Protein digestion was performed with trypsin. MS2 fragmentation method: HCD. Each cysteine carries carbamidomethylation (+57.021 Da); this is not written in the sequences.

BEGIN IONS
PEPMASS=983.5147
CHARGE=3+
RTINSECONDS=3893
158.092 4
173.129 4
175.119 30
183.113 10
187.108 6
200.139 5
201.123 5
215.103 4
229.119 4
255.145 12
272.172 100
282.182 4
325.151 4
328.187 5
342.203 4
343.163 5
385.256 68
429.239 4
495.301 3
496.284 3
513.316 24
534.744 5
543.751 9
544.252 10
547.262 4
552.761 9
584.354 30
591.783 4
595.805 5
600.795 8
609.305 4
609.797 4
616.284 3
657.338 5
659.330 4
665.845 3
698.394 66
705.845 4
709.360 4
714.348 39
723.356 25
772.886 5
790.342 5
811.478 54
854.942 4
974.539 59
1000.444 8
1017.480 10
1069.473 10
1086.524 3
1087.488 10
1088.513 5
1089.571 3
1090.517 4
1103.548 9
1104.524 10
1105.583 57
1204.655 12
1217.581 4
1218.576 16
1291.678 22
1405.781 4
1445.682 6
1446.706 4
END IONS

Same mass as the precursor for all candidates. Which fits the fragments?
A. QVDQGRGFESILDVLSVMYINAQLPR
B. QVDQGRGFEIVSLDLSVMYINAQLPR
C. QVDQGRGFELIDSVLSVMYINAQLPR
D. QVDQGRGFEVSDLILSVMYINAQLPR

Choice A, QVDQGRGFESILDVLSVMYINAQLPR. Matched b and y ion counts: 21 for A, 14 for B, 16 for C and 14 for D.

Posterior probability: 99%
Marked peaks:
175.119  y1 +R
272.172  y2 +P
385.256  y3 +L
513.316  y4 +Q
584.354  y5 +A
698.394  y6 +N
811.478  y7 +I
974.539  y8 +Y
1105.583  y9 +M
1204.655  y10 +V
1291.678  y11 +S
343.163  b3 +QVD
1017.480  b9
1104.524  b10 +S
552.761  b10^2+
1217.581  b11 +I
609.305  b11^2+
665.845  b12^2+ +L
1445.682  b13 +D
723.356  b13^2+
772.886  b14^2+ +V
158.092  y1-NH3
255.145  y2-NH3
495.301  y4-H2O
496.284  y4-NH3
325.151  b3-H2O
1000.444  b9-NH3
1087.488  b10-NH3
543.751  b10-H2O^2+
544.252  b10-NH3^2+
600.795  b11-NH3^2+
657.338  b12-NH3^2+
714.348  b13-H2O^2+
200.139  a2
173.129  internal SI-CO
183.113  internal SI-H2O
187.108  internal SV
201.123  internal SI
215.103  internal VD
229.119  internal LD
328.187  internal LDV
342.203  internal ILD